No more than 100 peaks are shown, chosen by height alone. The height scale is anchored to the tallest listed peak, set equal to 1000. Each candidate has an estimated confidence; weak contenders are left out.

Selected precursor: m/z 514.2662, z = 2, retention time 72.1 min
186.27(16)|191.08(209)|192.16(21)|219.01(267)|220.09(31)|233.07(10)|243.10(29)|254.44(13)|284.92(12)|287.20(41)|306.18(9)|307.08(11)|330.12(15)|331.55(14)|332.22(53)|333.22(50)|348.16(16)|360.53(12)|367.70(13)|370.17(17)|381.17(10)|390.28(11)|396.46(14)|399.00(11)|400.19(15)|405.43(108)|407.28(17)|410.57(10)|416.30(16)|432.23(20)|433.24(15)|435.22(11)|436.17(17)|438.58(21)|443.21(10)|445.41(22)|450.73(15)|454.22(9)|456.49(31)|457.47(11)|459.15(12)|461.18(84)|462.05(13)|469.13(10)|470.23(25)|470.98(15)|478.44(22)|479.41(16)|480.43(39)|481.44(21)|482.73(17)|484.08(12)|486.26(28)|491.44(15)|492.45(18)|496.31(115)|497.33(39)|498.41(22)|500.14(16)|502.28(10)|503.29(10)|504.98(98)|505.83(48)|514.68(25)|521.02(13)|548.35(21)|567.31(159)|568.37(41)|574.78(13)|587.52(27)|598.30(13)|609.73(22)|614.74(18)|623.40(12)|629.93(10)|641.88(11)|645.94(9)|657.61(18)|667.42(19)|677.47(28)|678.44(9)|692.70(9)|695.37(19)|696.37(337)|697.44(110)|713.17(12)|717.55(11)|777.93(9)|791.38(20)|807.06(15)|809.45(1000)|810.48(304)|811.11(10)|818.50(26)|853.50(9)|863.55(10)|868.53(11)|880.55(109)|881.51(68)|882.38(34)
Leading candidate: FALESFWK - 0.99
Mods: none; Elemental formula: C52H70N10O12; Monoisotopic mass: 1026.5175 Da; Precursor mass error: +0.4 ppm; Share of listed intensity explained: 65%; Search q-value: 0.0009
Peak annotations:
191.08 a2
219.01 b2
332.22 b3
333.22 y2
405.43 y6++
461.18 b4
462.05 b4 M+1
480.43 y3
548.35 b5
567.31 y4
568.37 y4 M+1
677.47 b6-H2O
678.44 b6-H2O M+1
696.37 y5
697.44 y5 M+1
809.45 y6
810.48 y6 M+1
880.55 y7

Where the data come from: Species sampled: Granulicella sp. Sample conditions: strain: WH15; genome: CP042596; material: cells (cytosolic protein extract); time: day 4 of growth; medium: PSYL5 medium. The peptides result from digestion with trypsin. Data were collected with CID fragmentation on LTQ Orbitrap Velos. Fragment tolerance: 0.5 m/z.